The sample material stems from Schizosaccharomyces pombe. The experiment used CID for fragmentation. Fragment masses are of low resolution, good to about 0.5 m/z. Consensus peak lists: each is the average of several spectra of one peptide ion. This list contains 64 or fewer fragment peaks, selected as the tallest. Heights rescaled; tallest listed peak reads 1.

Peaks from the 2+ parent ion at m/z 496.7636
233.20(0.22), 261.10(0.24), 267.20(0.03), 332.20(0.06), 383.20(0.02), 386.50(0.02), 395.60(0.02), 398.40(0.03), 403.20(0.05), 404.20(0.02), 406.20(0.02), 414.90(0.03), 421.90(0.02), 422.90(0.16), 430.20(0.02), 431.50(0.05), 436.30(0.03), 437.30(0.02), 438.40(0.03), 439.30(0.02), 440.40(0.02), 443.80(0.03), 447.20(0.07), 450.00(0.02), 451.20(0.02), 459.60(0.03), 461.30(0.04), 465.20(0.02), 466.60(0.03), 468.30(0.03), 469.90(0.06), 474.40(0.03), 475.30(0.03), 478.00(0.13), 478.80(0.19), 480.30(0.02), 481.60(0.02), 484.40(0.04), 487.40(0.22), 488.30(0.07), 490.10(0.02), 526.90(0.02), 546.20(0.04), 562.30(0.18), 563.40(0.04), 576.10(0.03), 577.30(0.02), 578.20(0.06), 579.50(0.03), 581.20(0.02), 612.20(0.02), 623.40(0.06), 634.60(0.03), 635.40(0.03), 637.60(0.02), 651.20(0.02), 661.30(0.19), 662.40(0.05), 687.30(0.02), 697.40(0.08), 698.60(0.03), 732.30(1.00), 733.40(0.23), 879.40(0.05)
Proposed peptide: LFAVDWNK [near certain]
Monoisotopic mass: 991.5127 Da
Share of listed intensity explained: 52%
Bonds covered: 5 of 7
Organism: Schizosaccharomyces pombe
Identified fragments: 233.20 -> a2 | 261.10 -> y2 or b2 | 332.20 -> b3 | 430.20 -> y3-NH3 | 447.20 -> y3 | 546.20 -> b5 | 562.30 -> y4 | 563.40 -> y4 isotope | 661.30 -> y5 | 662.40 -> y5 isotope | 732.30 -> y6 | 733.40 -> y6 isotope | 879.40 -> y7